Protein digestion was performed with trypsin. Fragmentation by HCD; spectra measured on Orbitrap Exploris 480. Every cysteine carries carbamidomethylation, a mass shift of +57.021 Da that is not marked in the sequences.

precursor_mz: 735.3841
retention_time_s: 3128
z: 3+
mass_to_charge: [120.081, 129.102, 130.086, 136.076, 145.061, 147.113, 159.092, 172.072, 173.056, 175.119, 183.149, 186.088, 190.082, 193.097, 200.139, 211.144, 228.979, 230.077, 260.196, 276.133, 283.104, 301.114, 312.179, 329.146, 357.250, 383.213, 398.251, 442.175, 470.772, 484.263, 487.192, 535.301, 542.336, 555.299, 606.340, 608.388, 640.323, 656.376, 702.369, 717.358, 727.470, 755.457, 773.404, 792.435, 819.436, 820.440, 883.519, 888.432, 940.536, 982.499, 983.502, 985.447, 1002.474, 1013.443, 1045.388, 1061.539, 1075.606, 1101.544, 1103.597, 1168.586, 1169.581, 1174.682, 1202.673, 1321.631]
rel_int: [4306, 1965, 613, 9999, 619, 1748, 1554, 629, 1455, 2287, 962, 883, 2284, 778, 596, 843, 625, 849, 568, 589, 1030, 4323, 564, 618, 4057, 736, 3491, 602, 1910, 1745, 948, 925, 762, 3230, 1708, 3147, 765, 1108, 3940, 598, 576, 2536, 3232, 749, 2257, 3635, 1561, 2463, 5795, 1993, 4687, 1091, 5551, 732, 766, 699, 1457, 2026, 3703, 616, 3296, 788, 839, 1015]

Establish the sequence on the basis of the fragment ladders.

Given a precursor m/z of 735.3841 and a charge of 3+, the neutral mass equals 2203.130 Da.

Stepping through the y ions from the C-terminus, beginning from water plus a proton (19.018):
y1 175.119: +156.101 = R
y2 312.179: +137.060 = H
y3 383.213: +71.034 = A
y4 484.263: +101.050 = T
y5 555.299: +71.036 = A
y6 702.369: +147.070 = F
y7 773.404: +71.035 = A
y8 888.432: +115.028 = D
y9 1002.474: +114.042 = N
y10 1101.544: +99.070 = V
y12 1321.631: +220.087 = perhaps G + Y (order unknown)
From the last y ion to the whole peptide (MH+): 882.51 = residues left unassigned

From a start of one proton (1.007), the b ions read from the N-terminal end:
b(n) 398.251: +397.244 = residues left unassigned
b(n) 608.388: +210.137 = perhaps L/I + P (order unknown)
b(n) 755.457: +147.069 = F
b(n) 883.519: +128.062 = Q
b(n) 940.536: +57.017 = G
b(n) 1103.597: +163.061 = Y
b(n) 1202.673: +99.076 = V

Partial sequence: {397.244}{210.137}FQGYVNDAFATAHR.

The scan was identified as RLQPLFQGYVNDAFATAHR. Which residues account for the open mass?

Gap 397.244 -> RLQ (397.244)
Gap 210.137 -> PL (210.137)
Calculated mass 2203.129 Da; observed 2203.130 Da.

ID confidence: almost certain, 99%
Fragment matches:
  120.081 imm F
  136.076 imm Y
  175.119 y1
  183.149 PL-CO internal
  186.088 QG internal
  211.144 PL internal
  230.077 ND internal
  276.133 FQ internal
  301.114 NDA internal
  312.179 y2
  329.146 VND internal
  383.213 y3
  398.251 b3
  470.772 b8++
  484.263 y4
  555.299 y5
  608.388 b5
  702.369 y6
  755.457 b6
  773.404 y7
  883.519 b7
  888.432 y8
  940.536 b8
  985.447 y9-NH3
  1002.474 y9
  1075.606 a9
  1101.544 y10
  1103.597 b9
  1202.673 b10
  1321.631 y12